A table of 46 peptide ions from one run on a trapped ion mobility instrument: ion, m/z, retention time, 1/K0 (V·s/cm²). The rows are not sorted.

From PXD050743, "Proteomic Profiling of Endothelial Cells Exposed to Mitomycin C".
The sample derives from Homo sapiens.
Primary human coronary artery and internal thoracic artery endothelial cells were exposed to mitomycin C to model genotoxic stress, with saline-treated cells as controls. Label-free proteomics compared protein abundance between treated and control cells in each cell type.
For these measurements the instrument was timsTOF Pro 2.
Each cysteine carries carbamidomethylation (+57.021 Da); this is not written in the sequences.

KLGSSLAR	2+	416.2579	8.0	0.798
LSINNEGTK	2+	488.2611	10.4	0.817
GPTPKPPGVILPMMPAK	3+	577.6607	43.0	0.797
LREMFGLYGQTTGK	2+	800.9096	30.3	1.061
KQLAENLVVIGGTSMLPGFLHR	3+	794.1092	54.9	1.076
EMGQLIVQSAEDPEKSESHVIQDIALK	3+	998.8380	46.9	1.131
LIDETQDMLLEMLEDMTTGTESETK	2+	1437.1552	63.9	1.386
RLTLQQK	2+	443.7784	8.2	0.825
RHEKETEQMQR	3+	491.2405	2.6	0.772
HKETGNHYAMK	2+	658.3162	5.0	0.938
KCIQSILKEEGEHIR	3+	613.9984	19.9	0.886
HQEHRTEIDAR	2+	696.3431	5.6	0.988
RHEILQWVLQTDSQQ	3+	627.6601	42.3	0.831
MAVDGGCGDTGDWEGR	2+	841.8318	18.8	1.039
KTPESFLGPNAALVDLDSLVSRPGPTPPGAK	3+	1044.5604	56.9	1.226
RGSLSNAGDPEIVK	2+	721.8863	14.1	1.025
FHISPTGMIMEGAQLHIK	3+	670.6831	45.9	0.971
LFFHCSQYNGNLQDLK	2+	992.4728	34.1	1.196
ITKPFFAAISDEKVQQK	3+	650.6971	29.4	0.969
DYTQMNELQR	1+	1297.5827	18.4	1.551
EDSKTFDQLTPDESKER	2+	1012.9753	15.6	1.146
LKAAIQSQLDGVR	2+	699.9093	20.5	1.006
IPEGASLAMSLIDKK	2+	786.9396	45.6	1.139
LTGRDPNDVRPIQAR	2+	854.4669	11.5	1.085
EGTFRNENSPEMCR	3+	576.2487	10.7	0.792
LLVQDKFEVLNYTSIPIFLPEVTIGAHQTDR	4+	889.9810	61.4	1.142
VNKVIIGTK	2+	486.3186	11.0	0.857
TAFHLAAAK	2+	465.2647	14.4	0.814
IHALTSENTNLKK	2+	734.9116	10.2	1.054
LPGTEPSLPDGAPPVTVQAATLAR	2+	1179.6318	47.3	1.324
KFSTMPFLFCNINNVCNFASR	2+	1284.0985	57.0	1.364
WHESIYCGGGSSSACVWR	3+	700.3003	28.0	0.892
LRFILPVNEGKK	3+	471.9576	30.9	0.781
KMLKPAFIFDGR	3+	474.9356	31.5	0.840
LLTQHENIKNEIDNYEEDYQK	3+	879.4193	27.2	1.011
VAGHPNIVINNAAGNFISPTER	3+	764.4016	36.2	0.908
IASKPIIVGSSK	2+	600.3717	13.8	0.946
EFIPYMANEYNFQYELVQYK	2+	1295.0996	57.5	1.354
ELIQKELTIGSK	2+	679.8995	24.0	0.995
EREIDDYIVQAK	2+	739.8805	22.2	1.027
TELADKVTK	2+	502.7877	8.9	0.854
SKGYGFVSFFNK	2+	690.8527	40.5	1.000
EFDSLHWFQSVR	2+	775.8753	46.0	1.062
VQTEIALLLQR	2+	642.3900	47.5	0.950
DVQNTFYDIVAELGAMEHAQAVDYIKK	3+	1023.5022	62.4	1.129
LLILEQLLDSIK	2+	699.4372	63.9	1.014